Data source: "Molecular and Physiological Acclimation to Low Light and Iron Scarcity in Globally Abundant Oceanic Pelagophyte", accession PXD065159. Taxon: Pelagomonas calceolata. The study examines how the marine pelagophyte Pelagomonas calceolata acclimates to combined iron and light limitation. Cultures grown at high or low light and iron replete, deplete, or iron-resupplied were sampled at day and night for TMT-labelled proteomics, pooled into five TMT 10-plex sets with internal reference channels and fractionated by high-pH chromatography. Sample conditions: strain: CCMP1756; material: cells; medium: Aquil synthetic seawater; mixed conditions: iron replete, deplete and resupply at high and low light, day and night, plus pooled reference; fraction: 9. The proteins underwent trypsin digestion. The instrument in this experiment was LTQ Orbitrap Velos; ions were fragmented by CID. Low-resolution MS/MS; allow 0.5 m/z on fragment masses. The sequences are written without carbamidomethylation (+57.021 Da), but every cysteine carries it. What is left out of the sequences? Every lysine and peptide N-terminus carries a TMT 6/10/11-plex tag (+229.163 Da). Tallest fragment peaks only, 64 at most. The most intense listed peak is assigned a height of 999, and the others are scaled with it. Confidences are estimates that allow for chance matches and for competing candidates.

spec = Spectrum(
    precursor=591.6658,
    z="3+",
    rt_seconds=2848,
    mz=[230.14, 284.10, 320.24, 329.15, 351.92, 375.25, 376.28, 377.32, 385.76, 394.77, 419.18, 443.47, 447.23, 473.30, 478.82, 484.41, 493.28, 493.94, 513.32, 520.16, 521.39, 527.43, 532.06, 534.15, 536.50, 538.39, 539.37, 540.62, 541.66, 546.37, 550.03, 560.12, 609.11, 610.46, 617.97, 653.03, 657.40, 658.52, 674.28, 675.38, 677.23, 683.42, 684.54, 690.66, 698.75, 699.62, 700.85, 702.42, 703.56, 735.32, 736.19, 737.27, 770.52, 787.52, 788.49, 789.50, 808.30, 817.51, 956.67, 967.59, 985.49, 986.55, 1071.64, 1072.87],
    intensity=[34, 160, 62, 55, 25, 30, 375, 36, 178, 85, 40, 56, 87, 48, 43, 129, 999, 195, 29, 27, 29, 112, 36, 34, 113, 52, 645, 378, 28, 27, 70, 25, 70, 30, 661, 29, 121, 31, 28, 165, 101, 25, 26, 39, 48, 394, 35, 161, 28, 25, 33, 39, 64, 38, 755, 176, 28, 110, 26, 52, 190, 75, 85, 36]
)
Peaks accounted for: 376.28 -> y1+ +K, 539.37 -> y2+ +Y, 702.42 -> y3+ +Y, 817.51 -> y4+ +D, 985.49 -> y6+ +PA, 493.28 -> y6++, 550.03 -> y7++ +L, 473.30 -> b3+ +TAA, 675.38 -> b5+ +TT, 788.49 -> b6+ +L, 394.77 -> b6++, 443.47 -> b7++ +P, 956.67 -> b8+ +A, 478.82 -> b8++, 1071.64 -> b9+ +D, 536.50 -> b9++, 617.97 -> b10++ +Y, 699.62 -> b11++ +Y, 521.39 -> y2-H2O+, 484.41 -> y6-H2O++, 657.40 -> b5-H2O+, 770.52 -> b6-H2O+, 385.76 -> b6-H2O++, 527.43 -> b9-H2O++, 546.37 -> a4+, 377.32 -> y1+ 13C, 658.52 -> b5-H2O+ 13C, 703.56 -> y3+ 13C, 789.50 -> b6+ 13C, 986.55 -> y6+ 13C
Candidate: TAATTLPADYYK
Probability correct: 99%
Next best: -
Error: -0.4 ppm | Cleavages seen: 8 of 11 | Protein match: DUF305 domain-containing protein (PECAL_6P08780, A0A8J2SZT5) | Precursor neutral mass: 1771.976 Da